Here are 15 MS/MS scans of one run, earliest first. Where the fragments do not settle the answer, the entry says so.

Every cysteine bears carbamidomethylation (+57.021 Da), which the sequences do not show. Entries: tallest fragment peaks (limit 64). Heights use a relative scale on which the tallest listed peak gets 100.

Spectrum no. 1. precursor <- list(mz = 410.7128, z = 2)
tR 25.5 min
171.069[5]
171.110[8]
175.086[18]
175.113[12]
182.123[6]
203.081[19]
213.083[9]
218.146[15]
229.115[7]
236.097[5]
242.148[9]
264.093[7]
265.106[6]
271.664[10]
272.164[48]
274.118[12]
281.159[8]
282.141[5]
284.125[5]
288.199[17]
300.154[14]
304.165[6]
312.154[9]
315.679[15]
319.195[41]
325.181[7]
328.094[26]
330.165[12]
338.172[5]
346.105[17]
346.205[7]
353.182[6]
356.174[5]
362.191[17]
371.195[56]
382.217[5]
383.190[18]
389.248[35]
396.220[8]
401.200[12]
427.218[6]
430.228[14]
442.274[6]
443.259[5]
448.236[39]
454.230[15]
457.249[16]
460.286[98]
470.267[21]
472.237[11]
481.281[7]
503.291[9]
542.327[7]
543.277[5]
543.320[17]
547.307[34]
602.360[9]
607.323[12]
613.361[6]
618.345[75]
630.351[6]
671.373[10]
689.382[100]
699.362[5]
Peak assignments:
| m/z | ion |
|---|---|
| 175.09 | a(2) |
| 203.08 | b(2) |
| 218.15 | y(2) |
| 242.15 | internal AAV |
| 274.12 | b(3) |
| 282.14 | internal AVE-H2O |
| 300.15 | internal AVE |
| 312.15 | internal VET-H2O |
| 319.20 | y(3) |
| 330.17 | internal VET |
| 401.20 | internal AVET |
| 430.23 | y(4)-H2O |
| 448.24 | y(4) |
| 547.31 | y(5) |
| 618.35 | y(6) |
| 671.37 | y(7)-H2O |
| 689.38 | y(7) |
Best hit: MAAVETAK
Confidence: 99%

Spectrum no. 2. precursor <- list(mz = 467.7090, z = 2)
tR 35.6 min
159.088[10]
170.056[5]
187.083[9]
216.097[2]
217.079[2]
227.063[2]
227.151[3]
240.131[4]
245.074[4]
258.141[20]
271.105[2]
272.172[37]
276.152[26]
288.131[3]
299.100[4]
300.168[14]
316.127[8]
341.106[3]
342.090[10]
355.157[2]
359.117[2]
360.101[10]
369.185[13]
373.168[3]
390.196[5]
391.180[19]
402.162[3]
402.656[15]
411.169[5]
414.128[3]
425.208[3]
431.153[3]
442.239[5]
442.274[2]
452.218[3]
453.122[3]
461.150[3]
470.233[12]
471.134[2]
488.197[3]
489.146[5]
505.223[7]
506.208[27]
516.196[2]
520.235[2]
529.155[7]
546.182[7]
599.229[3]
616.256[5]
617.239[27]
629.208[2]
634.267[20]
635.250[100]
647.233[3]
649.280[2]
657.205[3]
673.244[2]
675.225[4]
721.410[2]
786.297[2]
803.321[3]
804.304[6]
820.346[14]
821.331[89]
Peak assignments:
| m/z | ion |
|---|---|
| 217.08 | internal ED-CO |
| 245.07 | internal ED |
| 258.14 | y(2)-H2O |
| 272.17 | a(2) |
| 276.15 | y(2) |
| 288.13 | internal WE-CO |
| 300.17 | b(2) |
| 316.13 | internal WE |
| 342.09 | internal EDN[Deamidated]-H2O |
| 360.10 | internal EDN[Deamidated] |
| 373.17 | y(3)-H2O |
| 391.18 | y(3) |
| 402.16 | y(6)-H2O++ |
| 402.66 | y(6)-NH3++ |
| 411.17 | y(6)++ |
| 431.15 | internal WED |
| 488.20 | y(4)-H2O |
| 489.15 | internal EDN[Deamidated]E |
| 506.21 | y(4) |
| 546.18 | internal WEDN[Deamidated] |
| 617.24 | y(5)-H2O |
| 635.25 | y(5) |
| 803.32 | y(6)-H2O |
| 804.30 | y(6)-NH3 |
| 821.33 | y(6) |
Best hit: LWEDN[Deamidated]EK
Confidence: 98%

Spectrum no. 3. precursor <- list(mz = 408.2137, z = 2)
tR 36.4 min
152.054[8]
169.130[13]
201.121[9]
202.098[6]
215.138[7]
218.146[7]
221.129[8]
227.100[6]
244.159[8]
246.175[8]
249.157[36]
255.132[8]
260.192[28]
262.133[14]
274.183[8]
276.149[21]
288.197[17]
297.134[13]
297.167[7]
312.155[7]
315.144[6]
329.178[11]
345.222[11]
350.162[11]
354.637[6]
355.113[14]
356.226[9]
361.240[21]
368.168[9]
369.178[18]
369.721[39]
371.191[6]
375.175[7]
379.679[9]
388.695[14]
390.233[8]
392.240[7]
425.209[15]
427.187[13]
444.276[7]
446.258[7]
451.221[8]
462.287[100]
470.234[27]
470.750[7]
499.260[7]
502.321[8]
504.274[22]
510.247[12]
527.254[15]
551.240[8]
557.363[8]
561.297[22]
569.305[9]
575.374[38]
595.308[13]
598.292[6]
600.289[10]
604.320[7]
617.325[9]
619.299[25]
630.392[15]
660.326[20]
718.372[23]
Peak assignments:
| m/z | ion |
|---|---|
| 312.16 | b(3) |
| 369.18 | b(4) |
| 390.23 | y(4) |
| 504.27 | y(6) |
| 619.30 | y(7) |
| 718.37 | y(8) |
Best hit: PVDGGGSVK
Confidence: 80%

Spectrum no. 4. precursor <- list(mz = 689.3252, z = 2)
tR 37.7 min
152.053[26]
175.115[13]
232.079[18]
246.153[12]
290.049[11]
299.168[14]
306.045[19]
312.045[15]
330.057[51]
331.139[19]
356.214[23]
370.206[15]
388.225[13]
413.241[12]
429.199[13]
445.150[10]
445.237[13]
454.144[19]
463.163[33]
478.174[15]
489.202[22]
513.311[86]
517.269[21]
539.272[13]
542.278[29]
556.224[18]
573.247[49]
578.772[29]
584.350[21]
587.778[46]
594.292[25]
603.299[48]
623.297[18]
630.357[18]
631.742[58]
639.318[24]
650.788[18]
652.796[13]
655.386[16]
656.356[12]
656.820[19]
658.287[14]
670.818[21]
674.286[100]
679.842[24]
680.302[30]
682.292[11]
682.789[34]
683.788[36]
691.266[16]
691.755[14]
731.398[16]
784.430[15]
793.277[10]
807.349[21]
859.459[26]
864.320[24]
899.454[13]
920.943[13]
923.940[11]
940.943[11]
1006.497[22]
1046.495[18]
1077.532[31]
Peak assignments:
| m/z | ion |
|---|---|
| 246.15 | y(2) |
| 331.14 | b(3) |
| 478.17 | b(4) |
| 513.31 | y(5) |
| 578.77 | y(11)-H2O++ |
| 584.35 | y(6) |
| 587.78 | y(11)++ |
| 623.30 | y(12)++ |
| 655.39 | y(7) |
| 656.82 | prec-CH4SO++ |
| 680.30 | prec-NH3++ |
| 784.43 | y(8) |
| 793.28 | b(7) |
| 864.32 | b(8) |
| 899.45 | y(9) |
| 1046.50 | y(10) |
Best hit: MAQM[Oxidation]DEAAPGLAR isolated at M+1
Confidence: 90%

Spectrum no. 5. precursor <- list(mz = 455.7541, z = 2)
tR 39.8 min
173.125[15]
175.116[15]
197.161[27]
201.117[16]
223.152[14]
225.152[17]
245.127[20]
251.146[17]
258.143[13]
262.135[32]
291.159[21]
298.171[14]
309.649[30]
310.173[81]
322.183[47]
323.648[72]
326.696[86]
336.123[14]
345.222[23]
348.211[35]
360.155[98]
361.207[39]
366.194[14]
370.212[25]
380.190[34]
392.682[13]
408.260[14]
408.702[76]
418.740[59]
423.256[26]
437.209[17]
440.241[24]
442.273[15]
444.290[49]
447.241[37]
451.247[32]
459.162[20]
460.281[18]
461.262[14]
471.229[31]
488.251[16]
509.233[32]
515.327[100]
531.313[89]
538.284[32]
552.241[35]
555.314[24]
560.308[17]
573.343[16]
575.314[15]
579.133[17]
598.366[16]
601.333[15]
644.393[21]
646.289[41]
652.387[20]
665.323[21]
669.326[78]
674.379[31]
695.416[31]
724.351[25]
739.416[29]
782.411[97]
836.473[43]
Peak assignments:
| m/z | ion |
|---|---|
| 310.17 | y(2) |
| 423.26 | y(3) |
| 447.24 | prec-NH3++ |
| 471.23 | b(4)-NH3 |
| 488.25 | b(4) |
| 538.28 | y(4) |
| 573.34 | a(5) |
| 601.33 | b(5) |
| 669.33 | y(5) |
| 782.41 | y(6) |
Best hit: KLMDLYK
Confidence: 80%

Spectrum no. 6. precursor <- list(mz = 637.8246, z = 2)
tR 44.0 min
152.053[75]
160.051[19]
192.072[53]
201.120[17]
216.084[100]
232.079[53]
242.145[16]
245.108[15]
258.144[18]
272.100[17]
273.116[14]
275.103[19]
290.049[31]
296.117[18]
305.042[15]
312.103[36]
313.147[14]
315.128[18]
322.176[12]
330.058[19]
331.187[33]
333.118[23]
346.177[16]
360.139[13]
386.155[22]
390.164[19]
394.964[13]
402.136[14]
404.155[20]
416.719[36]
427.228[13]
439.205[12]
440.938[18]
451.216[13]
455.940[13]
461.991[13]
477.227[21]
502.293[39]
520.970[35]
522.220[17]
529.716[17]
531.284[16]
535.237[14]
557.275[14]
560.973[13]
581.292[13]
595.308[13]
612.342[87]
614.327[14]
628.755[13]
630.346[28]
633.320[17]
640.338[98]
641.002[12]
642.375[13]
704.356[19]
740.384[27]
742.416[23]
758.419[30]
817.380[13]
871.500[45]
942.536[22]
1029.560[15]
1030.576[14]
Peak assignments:
| m/z | ion |
|---|---|
| 333.12 | b(4) |
| 386.16 | b(5)-H2O |
| 404.16 | b(5) |
| 502.29 | y(5) |
| 630.35 | y(6) |
| 758.42 | y(7) |
| 871.50 | y(8) |
| 942.54 | y(9) |
| 1029.56 | y(10) |
Best hit: GGMSALQQGLANK
Confidence: 99%

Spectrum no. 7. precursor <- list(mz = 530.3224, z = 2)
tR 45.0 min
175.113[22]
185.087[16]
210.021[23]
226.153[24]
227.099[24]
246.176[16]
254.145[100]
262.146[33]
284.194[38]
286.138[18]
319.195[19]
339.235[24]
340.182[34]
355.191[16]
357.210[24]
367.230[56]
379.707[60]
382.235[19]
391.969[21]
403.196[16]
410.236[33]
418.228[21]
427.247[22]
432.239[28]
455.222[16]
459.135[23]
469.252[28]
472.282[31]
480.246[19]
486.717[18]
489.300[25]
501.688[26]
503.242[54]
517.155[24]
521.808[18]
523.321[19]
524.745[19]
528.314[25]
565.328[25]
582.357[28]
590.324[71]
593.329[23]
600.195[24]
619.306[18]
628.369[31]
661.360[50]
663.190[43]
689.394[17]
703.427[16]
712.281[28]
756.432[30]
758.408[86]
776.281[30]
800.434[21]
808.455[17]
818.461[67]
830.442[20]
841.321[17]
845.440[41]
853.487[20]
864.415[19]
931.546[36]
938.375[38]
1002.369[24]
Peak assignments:
| m/z | ion |
|---|---|
| 319.20 | y(3) |
| 340.18 | b(3)-NH3 |
| 357.21 | b(3) |
| 472.28 | y(5)-NH3 |
| 489.30 | y(5) |
| 521.81 | prec-NH3++ |
| 628.37 | b(6) |
| 703.43 | y(7) |
| 800.43 | y(8)-H2O |
| 818.46 | y(8) |
| 931.55 | y(9) |
Best hit: KLDLTGLTAK
Confidence: 99%

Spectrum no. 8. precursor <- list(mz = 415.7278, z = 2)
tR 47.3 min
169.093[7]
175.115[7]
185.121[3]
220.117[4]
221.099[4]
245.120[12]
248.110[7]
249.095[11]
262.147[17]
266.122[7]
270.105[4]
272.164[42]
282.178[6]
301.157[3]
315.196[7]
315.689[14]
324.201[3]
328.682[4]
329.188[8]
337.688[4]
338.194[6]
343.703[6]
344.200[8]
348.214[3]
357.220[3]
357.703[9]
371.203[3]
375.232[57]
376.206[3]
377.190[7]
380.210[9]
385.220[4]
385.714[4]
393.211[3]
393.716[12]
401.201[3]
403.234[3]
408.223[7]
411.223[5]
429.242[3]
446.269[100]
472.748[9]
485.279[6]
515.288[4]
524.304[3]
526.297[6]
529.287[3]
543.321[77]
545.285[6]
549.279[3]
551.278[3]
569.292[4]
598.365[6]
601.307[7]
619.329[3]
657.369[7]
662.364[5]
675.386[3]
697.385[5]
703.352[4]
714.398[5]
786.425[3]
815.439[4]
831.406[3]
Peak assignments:
| m/z | ion |
|---|---|
| 282.18 | b(3) |
| 348.21 | y(6)-CH4SO++ |
| 380.21 | y(6)++ |
| 385.22 | y(3)-NH3 |
| 549.28 | y(4) |
| 598.37 | y(5)-CH4SO |
| 662.36 | y(5) |
Best hit: APLM[Oxidation]NIR
Confidence: 40%

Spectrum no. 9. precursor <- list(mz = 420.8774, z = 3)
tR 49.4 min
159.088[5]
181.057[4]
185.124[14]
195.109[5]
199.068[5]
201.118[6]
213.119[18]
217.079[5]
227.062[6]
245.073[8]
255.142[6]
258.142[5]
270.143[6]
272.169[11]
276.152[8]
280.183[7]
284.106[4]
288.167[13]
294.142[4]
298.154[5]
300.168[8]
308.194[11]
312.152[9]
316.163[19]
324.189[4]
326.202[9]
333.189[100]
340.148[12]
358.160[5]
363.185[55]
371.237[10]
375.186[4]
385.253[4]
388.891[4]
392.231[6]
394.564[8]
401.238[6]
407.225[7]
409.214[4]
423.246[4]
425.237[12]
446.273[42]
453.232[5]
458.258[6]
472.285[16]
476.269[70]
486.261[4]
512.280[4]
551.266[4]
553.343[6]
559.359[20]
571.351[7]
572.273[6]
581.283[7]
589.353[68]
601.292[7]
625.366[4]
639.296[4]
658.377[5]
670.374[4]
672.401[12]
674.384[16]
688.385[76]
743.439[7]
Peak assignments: -
Best hit: no reliable match

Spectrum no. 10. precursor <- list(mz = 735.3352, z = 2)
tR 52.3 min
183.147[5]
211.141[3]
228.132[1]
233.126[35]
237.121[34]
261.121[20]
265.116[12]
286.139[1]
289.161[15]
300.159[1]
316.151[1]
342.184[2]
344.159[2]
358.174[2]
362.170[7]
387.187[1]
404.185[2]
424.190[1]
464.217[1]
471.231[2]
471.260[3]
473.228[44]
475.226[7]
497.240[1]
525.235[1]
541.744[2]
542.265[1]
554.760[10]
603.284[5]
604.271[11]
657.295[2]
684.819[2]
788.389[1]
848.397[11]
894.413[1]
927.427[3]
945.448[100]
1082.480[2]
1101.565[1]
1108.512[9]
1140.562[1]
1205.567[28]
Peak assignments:
| m/z | ion |
|---|---|
| 237.12 | a(2) |
| 265.12 | b(2) |
| 289.16 | y(2) |
| 342.18 | internal PIM |
| 344.16 | b(3)-H2O |
| 358.17 | internal PYP |
| 362.17 | b(3) |
| 404.19 | y(3) |
| 424.19 | internal YPY |
| 464.22 | y(8)-H2O++ |
| 471.23 | internal PIME |
| 471.26 | internal PYPI |
| 473.23 | y(8)++ |
| 475.23 | y(4) |
| 497.24 | a(4) |
| 525.24 | b(4) |
| 542.27 | internal PIMEA |
| 554.76 | y(9)++ |
| 603.28 | y(10)++ |
| 604.27 | y(5) |
| 657.30 | internal PIMEAD |
| 684.82 | y(11)++ |
| 848.40 | y(7) |
| 927.43 | y(8)-H2O |
| 945.45 | y(8) |
| 1108.51 | y(9) |
| 1205.57 | y(10) |
Best hit: TYPYPIMEADNR
Confidence: 99%

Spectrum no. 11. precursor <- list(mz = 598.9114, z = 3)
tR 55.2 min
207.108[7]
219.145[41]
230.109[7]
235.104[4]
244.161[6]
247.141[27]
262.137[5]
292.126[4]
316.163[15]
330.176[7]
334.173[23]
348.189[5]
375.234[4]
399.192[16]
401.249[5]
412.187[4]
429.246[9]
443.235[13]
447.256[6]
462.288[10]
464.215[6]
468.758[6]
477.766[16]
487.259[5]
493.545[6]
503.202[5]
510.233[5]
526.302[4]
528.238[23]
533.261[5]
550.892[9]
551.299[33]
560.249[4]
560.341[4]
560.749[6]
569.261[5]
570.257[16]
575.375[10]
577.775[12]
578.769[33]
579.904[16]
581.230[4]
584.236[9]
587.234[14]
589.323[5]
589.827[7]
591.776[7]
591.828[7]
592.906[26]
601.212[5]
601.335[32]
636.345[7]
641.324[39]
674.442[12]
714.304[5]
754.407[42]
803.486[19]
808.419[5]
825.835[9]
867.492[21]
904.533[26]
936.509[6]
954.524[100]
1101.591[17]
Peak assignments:
| m/z | ion |
|---|---|
| 375.23 | y(3) |
| 550.89 | y(14)+++ |
| 579.90 | y(15)+++ |
| 592.91 | prec-H2O+++ |
| 636.35 | y(5) |
| 825.84 | y(14)++ |
Best hit: GSGDEDTNPTFNFVTR, carrying a calcium ion in place of two protons (+37.947 Da) at an undetermined site
Confidence: 40%

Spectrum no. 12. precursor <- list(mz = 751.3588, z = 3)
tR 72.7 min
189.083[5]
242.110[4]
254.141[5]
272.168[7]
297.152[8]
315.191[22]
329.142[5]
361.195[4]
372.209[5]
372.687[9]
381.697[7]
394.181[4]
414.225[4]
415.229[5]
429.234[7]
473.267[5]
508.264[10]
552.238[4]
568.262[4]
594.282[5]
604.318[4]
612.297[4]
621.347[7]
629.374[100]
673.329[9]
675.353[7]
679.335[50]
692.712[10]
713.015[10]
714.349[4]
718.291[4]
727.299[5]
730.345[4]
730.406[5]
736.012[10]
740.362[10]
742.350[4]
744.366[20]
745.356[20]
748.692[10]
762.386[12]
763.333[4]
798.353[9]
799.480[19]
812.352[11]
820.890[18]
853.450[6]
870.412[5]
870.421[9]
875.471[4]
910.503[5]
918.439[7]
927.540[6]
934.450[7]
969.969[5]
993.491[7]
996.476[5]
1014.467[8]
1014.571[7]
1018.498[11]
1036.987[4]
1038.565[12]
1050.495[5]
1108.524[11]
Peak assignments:
| m/z | ion |
|---|---|
| 189.08 | a(2) |
| 272.17 | y(2) |
| 297.15 | internal PAQ |
| 315.19 | y(5)++ |
| 415.23 | internal GIPF |
| 594.28 | b(6)-H2O |
| 612.30 | b(6) |
| 629.37 | y(5) |
| 679.34 | y(18)+++ |
| 713.02 | y(19)+++ |
| 745.36 | prec-H2O+++ |
| 799.48 | y(7) |
| 820.89 | y(14)++ |
| 870.42 | y(15)++ |
| 927.54 | y(8) |
| 934.45 | y(16)++ |
| 969.97 | y(17)++ |
| 1014.57 | y(9) |
| 1018.50 | y(18)++ |
Best hit: DTPAQVPDTQFSQGIPFLPR with a calcium ion in place of two protons (+37.947 Da); the site is not settled
Confidence: 90%

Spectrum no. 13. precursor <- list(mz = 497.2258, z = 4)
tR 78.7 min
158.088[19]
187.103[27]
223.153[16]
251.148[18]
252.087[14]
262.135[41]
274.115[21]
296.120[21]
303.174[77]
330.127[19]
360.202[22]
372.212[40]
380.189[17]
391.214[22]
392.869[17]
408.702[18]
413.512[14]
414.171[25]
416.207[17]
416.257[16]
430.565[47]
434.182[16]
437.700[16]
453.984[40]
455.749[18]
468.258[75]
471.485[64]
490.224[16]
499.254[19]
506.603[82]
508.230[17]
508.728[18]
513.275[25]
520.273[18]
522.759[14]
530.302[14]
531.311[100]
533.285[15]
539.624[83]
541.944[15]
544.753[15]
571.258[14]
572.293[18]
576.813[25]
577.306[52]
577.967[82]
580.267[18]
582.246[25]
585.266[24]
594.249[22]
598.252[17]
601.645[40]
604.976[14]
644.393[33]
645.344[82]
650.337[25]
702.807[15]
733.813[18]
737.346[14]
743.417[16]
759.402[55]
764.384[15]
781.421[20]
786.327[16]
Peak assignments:
| m/z | ion |
|---|---|
| 158.09 | y(1)-NH3 |
| 303.17 | y(3) |
| 416.26 | y(4) |
| 513.28 | y(5)-NH3 |
| 530.30 | y(5) |
| 733.81 | y(12)++ |
Best hit: FSWVLDTFQMYNIGAR with a calcium ion in place of two protons (+37.947 Da); the site is not settled
Confidence: 40%

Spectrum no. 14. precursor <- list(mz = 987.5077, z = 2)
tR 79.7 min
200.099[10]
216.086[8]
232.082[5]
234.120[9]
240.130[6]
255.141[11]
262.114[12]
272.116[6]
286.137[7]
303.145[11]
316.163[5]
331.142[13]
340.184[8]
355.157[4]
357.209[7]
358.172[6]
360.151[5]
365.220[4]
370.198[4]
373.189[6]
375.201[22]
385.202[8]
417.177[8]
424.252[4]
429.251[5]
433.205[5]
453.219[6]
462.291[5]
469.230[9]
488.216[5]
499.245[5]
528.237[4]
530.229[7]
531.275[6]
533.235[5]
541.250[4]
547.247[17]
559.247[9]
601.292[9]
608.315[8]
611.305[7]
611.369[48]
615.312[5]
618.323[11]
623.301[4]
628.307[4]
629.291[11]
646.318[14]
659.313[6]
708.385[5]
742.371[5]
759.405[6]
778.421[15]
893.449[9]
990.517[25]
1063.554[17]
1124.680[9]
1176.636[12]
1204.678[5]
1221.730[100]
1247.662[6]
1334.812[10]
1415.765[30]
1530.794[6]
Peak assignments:
| m/z | ion |
|---|---|
| 331.14 | b(4) |
| 373.19 | internal AGML |
| 417.18 | internal GMLD |
| 608.32 | y(6) |
| 708.39 | y(15)++ |
| 778.42 | y(8) |
| 893.45 | y(9) |
| 1063.55 | y(11) |
| 1176.64 | y(12) |
| 1415.77 | y(15) |
| 1530.79 | y(16) |
Best hit: AAGMLDPAALAVDAVTFGAGR
Confidence: 99%

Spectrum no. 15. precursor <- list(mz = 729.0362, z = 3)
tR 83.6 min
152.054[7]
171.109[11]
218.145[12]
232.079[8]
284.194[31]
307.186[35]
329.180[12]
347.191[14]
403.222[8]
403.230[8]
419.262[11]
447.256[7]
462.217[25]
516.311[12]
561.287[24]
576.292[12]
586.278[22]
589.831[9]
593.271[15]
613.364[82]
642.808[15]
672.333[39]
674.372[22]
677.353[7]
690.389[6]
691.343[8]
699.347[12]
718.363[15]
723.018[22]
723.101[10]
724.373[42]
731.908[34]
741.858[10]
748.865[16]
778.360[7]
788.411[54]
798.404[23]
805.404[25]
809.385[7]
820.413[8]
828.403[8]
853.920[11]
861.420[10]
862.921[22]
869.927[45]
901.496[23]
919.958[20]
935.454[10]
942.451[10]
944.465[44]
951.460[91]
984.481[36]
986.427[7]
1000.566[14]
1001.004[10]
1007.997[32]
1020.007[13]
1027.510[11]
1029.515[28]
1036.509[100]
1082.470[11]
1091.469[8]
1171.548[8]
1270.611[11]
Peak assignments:
| m/z | ion |
|---|---|
| 171.11 | b(2) |
| 284.19 | b(3) |
| 329.18 | y(3)-H2O |
| 347.19 | y(3) |
| 419.26 | a(4) |
| 447.26 | b(4) |
| 462.22 | y(4) |
| 561.29 | y(5) |
| 576.29 | b(5) |
| 672.33 | y(17)+++ |
| 674.37 | y(6) |
| 691.34 | y(18)+++ |
| 748.87 | y(13)++ |
| 788.41 | y(7) |
| 805.40 | y(14)++ |
| 861.42 | y(15)-NH3++ |
| 869.93 | y(15)++ |
| 901.50 | y(8) |
| 942.45 | y(16)-H2O++ |
| 951.46 | y(16)++ |
| 1000.57 | y(9) |
| 1008.00 | y(17)++ |
| 1027.51 | y(18)-H2O++ |
| 1036.51 | y(18)++ |
Best hit: LGLYELESLEVLNLVDEAK with a potassium ion in place of a proton (+37.956 Da) (unlocalised)
Confidence: 90%

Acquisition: The sample was prepared from Pseudomonas phage LUZ19. Digestion of the proteins employed trypsin. Tandem mass spectra were obtained on impact II.